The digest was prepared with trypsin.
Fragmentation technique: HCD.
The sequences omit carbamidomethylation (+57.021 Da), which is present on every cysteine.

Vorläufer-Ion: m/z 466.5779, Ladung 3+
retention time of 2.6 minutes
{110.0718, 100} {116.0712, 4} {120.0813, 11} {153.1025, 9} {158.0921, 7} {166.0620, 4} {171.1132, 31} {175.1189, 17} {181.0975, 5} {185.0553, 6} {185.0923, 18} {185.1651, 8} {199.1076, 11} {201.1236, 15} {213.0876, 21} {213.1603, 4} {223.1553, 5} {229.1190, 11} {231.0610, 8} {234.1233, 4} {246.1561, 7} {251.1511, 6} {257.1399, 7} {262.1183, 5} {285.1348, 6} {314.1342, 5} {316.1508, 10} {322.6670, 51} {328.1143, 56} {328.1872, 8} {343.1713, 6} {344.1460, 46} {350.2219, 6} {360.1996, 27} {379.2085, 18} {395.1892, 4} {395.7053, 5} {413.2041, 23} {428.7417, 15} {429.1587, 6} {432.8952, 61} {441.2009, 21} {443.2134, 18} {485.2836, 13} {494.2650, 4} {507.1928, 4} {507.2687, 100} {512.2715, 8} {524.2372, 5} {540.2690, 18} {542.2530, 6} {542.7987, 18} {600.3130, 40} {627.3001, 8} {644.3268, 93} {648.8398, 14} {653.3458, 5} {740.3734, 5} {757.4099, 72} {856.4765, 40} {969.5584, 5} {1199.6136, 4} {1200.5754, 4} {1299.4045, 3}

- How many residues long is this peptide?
  12 residues.

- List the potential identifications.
  TPDDIVLHFNAR
Match confidence: 0.99
Next best: none

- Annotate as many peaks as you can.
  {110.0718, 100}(immonium H) {116.0712, 4}(unassigned) {120.0813, 11}(immonium F) {153.1025, 9}(unassigned) {158.0921, 7}(y1-17) {166.0620, 4}(unassigned) {171.1132, 31}(a2) {175.1189, 17}(y1) {181.0975, 5}(b2-18) {185.0553, 6}(unassigned) {185.0923, 18}(internal PD-28) {185.1651, 8}(internal IV-28) {199.1076, 11}(b2) {201.1236, 15}(internal DI-28) {213.0876, 21}(internal PD) {213.1603, 4}(internal IV) {223.1553, 5}(internal LH-28) {229.1190, 11}(internal DI) {231.0610, 8}(internal DD) {234.1233, 4}(internal FN-28) {246.1561, 7}(y2) {251.1511, 6}(internal LH) {257.1399, 7}(internal HF-28) {262.1183, 5}(internal FN) {285.1348, 6}(internal HF) {314.1342, 5}(b3) {316.1508, 10}(unassigned) {322.6670, 51}(y5^2) {328.1143, 56}(internal PDD) {328.1872, 8}(internal DIV) {343.1713, 6}(y3-17) {344.1460, 46}(internal DDI) {350.2219, 6}(unassigned) {360.1996, 27}(y3) {379.2085, 18}(y6^2) {395.1892, 4}(unassigned) {395.7053, 5}(unassigned) {413.2041, 23}(unassigned) {428.7417, 15}(y7^2) {429.1587, 6}(b4) {432.8952, 61}(y11^3) {441.2009, 21}(internal PDDI) {443.2134, 18}(internal DDIV) {485.2836, 13}(y8^2) {494.2650, 4}(unassigned) {507.1928, 4}(unassigned) {507.2687, 100}(y4) {512.2715, 8}(unassigned) {524.2372, 5}(b5-18) {540.2690, 18}(internal PDDIV) {542.2530, 6}(b5) {542.7987, 18}(y9^2) {600.3130, 40}(y10^2) {627.3001, 8}(y5-17) {644.3268, 93}(y5) {648.8398, 14}(y11^2) {653.3458, 5}(internal PDDIVL) {740.3734, 5}(y6-17) {757.4099, 72}(y6) {856.4765, 40}(y7) {969.5584, 5}(y8) {1199.6136, 4}(y10) {1200.5754, 4}(unassigned) {1299.4045, 3}(unassigned)